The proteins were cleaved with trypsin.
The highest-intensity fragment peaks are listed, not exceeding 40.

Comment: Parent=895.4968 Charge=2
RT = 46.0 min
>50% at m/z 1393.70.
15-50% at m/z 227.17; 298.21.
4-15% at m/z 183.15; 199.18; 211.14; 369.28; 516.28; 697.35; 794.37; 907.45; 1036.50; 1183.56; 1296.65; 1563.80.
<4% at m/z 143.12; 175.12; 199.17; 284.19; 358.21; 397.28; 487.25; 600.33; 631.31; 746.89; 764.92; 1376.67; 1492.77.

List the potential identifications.
LLAVPLFELYDNVQR
Confidence: confident, 99%
Other possibilities: none close

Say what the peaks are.
175.12 y1; 516.28 y4; 631.31 y5; 794.37 y6; 907.45 y7; 1036.50 y8; 1183.56 y9; 1296.65 y10; 1393.70 y11; 697.35 y11(2+); 1492.77 y12; 746.89 y12(2+); 1563.80 y13; 227.17 b2; 298.21 b3; 397.28 b4; 1376.67 y11-17; 199.18 a2; 369.28 a4; 183.15 internal PL-28; 211.14 internal PL; 284.19 internal LAV; 358.21 internal PLF; 487.25 internal PLFE; 600.33 internal PLFEL